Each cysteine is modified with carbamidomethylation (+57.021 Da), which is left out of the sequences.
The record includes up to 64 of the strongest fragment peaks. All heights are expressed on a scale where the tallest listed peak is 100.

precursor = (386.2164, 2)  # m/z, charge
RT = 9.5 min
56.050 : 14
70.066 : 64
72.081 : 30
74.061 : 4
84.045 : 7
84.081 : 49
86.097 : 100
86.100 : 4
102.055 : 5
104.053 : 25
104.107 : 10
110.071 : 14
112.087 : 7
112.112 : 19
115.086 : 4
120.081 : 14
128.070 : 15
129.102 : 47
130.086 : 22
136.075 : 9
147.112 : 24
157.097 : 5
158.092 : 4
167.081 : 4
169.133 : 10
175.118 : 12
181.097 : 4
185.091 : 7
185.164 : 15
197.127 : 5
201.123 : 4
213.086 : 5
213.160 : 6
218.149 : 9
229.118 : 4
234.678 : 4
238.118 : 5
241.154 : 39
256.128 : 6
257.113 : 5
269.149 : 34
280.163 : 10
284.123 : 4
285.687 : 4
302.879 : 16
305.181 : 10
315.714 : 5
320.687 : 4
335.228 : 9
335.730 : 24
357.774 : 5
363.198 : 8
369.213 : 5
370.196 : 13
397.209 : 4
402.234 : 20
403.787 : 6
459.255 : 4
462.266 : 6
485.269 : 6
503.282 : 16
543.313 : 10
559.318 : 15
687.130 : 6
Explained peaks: 86.10 = imm L/I; 70.07 = imm P; 84.08 = imm K-NH3; 129.10 = y1-H2O; 241.15 = a2; 269.15 = b2; 147.11 = y1; 130.09 = y1-NH3; 402.23 = y4; 112.11 = a1; 503.28 = y5; 370.20 = b3; 305.18 = y3; 218.15 = y2; 84.05 = imm E-H2O; 185.09 = int PS; 485.27 = y5-H2O; 256.13 = int PSA; 238.12 = int PSA-H2O; 102.06 = imm E; 157.10 = int PS-CO; 167.08 = int PS-H2O; 201.12 = y2-NH3; 74.06 = imm T
First choice: (+26.02)-LETPSAK (probable, 85%)
Theoretical neutral mass: 770.4174 Da | Share of listed intensity explained: 59% | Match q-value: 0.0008 | Protein match: Long-chain specific acyl-CoA dehydrogenase, mitochondrial (Acadl, P51174) | Observed mass: 770.418 Da | Order taken from the database: L1-E2

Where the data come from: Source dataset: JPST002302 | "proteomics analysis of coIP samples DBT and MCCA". Biological source: Mus musculus. Recorded for this sample: genotype: wild type; treatment: IgG control pull-down. Peptides were produced with trypsin as the protease. For these measurements the instrument was Q Exactive and fragmentation was done by HCD.